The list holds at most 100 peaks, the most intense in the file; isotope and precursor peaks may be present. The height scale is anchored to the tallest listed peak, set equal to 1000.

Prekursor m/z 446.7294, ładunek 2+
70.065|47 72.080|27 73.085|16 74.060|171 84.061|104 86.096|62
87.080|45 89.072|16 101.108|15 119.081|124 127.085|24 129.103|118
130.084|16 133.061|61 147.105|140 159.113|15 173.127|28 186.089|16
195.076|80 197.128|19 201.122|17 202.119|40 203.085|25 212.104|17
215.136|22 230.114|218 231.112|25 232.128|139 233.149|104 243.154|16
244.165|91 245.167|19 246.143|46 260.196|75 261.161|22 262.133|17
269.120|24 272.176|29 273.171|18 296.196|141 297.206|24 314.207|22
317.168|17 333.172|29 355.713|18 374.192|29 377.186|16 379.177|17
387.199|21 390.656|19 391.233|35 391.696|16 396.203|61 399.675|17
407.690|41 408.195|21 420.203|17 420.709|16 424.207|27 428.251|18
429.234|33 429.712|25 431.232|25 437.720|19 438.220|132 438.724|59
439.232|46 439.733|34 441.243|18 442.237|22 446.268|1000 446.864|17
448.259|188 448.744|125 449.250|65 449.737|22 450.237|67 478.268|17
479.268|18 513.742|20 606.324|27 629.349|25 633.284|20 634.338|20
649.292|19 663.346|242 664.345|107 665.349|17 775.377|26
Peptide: TQGQSFPK
Reliability: confident, 99%
Chemical formula: C39H61N11O13 | Calculated monoisotopic mass: 891.4450 Da | Precursor error: -0.9 ppm | Bond coverage: 6 of 7 | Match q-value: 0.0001 | Observed mass: 891.444 Da
Interpreted peaks: P immonium (70.065), a1+ (74.060), K immonium (101.108), y1-H2O+ (129.103), y1-NH3+ (130.084), a2+ (202.119), b2-H2O+ (212.104), b2+ (230.114), y2+ (244.165), y2+ M+1 (245.167), y7-H2O++ (387.199), y3+ (391.233), y7++ (396.203), precursor-H2O++ (437.720), precursor-NH3++ (438.220), precursor-NH3++ M+1 (438.724), y4+ (478.268), y5+ (606.324), b6+ (649.292), y6+ (663.346), y6+ M+1 (664.345), y6+ M+2 (665.349)

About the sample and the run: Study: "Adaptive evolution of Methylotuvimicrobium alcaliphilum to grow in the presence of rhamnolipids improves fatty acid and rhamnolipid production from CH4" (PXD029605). The sample material stems from Methylotuvimicrobium alcaliphilum 20Z. Sample details: material: cells; medium: Pi medium with methane. The protease here was trypsin. Which instrument? 6550 iFunnel Q-TOF LC/MS.